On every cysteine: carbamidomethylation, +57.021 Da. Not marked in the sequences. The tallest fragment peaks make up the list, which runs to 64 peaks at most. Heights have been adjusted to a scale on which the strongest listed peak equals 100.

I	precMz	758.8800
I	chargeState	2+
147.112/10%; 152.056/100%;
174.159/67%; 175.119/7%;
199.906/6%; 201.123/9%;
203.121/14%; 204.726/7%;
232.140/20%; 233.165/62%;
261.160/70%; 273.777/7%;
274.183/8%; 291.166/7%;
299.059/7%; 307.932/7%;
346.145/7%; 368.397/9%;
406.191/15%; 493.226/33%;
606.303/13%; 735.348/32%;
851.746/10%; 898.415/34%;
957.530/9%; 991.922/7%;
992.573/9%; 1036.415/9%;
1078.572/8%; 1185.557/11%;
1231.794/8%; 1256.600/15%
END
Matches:
* LFASSLYEISN(deam)GSK (98%)
Elemental formula: C68H105N15O24 | Theoretical neutral mass: 1515.7457 Da | Matched intensity: 49% | Bonds covered: 9 of 13 | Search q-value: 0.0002
Assigned peaks: 261.16 (b2), 233.17 (a2), 898.42 (y8), 493.23 (y5), 735.35 (y7), 1256.60 (y12), 406.19 (y4), 606.30 (y6), 1185.56 (y11), 147.11 (y1), 201.12 (internal-SL), 291.17 (y3)

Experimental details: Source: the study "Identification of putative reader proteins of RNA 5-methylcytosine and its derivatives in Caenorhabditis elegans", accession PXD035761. Organism of origin: Caenorhabditis elegans. Sample conditions: material: whole worm lysate, RNA bait pulldown; time: gravid adult; medium: NGM plates with E. coli HB101. Digestion was done with trypsin. Spectrometer: Q Exactive. Charge deconvolution was applied to those fragments whose charge was readable.